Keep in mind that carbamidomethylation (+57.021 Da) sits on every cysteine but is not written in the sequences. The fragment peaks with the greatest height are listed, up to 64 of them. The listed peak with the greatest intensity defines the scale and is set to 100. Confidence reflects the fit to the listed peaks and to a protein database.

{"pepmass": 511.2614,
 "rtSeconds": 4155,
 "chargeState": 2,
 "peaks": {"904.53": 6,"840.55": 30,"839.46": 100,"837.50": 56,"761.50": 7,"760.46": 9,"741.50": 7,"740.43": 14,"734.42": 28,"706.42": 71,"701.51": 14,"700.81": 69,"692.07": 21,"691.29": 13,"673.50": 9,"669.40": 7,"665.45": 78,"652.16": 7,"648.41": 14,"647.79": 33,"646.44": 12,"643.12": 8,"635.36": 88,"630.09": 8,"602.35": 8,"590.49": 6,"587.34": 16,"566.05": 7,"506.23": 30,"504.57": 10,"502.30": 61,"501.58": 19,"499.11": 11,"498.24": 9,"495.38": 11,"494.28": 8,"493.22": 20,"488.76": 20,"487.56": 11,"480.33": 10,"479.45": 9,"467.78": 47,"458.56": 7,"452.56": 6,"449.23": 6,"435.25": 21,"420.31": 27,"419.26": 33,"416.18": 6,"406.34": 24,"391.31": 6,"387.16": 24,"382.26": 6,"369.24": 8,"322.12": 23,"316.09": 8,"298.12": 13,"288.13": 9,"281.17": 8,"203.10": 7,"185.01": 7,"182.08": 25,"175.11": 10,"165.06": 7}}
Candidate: SPMAEAIFR (near certain, 99%)
Modified residues: none
Formula: C45H72N12O13S
Error: +2.0 ppm
Bonds covered: 8 of 8
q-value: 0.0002
Organism: Bacillus subtilis
Interpreted peaks: 175.11 (y1) | 322.12 (y2) | 435.25 (y3) | 506.23 (y4) | 635.36 (y5) | 706.42 (y6) | 837.50 (y7) | 419.26 (y7(2+)) | 467.78 (y8(2+)) | 185.01 (b2) | 316.09 (b3) | 387.16 (b4) | 587.34 (b6) | 298.12 (b3-H2O) | 369.24 (b4-H2O) | 498.24 (b5-H2O) | 288.13 (a3) | 502.30 (precursor-H2O(2+))

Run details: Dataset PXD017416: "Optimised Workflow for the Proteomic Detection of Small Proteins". The sample was sourced from Bacillus subtilis subsp. subtilis str. 168. Experimental condition: strain: 168 trp+; material: cells; extract: trypsin digest; method: LTQ Orbitrap Elite, CID. Cleavage enzyme: trypsin. The peptide ions were fragmented by CID. Fragment masses are of low resolution, good to about 0.5 m/z.